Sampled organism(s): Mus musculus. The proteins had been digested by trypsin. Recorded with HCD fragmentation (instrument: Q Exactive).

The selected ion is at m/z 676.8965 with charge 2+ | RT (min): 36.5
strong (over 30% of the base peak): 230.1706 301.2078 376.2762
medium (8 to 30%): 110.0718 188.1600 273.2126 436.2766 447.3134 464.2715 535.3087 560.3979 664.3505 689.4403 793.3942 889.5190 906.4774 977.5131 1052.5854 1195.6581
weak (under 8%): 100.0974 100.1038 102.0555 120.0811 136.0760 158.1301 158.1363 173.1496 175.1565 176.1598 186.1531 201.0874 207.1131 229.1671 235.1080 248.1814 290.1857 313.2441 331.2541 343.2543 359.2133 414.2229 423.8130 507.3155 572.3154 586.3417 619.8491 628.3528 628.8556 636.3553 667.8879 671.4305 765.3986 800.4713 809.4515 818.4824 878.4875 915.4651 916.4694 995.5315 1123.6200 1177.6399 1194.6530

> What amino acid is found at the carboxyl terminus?
K, lysine.

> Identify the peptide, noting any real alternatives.
(tmt)-AYAEELAK(tmt)
Probability: 0.99

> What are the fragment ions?
102.0555: immonium E, 136.0760: immonium Y, 201.0874: internal-AE, 207.1131: internal-YA-CO, 230.1706: cleaved tag, 235.1080: internal-YA, 273.2126: a1, 301.2078: b1, 376.2762: y1, 436.2766: a2, 447.3134: y2, 464.2715: b2, 507.3155: a3, 535.3087: b3, 560.3979: y3, 636.3553: a4, 664.3505: b4, 667.8879: precursor-H2O^2, 671.4305: y4-H2O, 689.4403: y4, 765.3986: a5, 793.3942: b5, 800.4713: y5-H2O, 818.4824: y5, 878.4875: a6, 889.5190: y6, 906.4774: b6, 977.5131: b7, 1052.5854: y7

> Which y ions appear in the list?
y1, y2, y3, y4, y5, y6 and y7.

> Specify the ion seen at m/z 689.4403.
At m/z 689.4403 the ion is y4, which denotes the last 4 residues (ELAK), charge 1+.

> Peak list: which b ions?
b1, b2, b3, b4, b5, b6 and b7.